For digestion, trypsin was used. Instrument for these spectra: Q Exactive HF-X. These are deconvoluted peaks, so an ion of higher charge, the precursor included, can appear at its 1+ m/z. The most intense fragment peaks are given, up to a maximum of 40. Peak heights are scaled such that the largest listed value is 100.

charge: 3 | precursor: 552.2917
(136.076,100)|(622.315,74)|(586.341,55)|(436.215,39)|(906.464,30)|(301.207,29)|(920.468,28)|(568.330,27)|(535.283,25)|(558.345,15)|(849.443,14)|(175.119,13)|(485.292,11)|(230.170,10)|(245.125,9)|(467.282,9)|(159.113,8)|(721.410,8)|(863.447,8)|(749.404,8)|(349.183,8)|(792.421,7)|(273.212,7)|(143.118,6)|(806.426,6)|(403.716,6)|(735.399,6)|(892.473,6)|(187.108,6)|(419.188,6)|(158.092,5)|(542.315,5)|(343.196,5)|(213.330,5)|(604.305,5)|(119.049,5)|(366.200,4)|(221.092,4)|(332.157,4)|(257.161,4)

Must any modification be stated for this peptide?
Yes, list a TMT 6/10/11-plex tag on the N-terminus.

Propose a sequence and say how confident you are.
#1 [TMT6plex]-APSTYGGGLSVSSSR	secure

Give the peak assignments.
136.076 imm Y
158.092 y1-NH3
159.113 internal-SV-CO
175.119 y1
187.108 internal-SV
221.092 internal-YG
230.170 intact tag
245.125 y2-NH3
273.212 a1
301.207 b1
332.157 y3-NH3
349.183 y3
419.188 y4-NH3
436.215 y4
467.282 b3-H2O
485.292 b3
535.283 y5
558.345 a4
568.330 b4-H2O
586.341 b4
604.305 y6-H2O
622.315 y6
721.410 a5
735.399 y7
749.404 b5
792.421 y8
806.426 b6
849.443 y9
863.447 b7
892.473 a8
906.464 y10
920.468 b8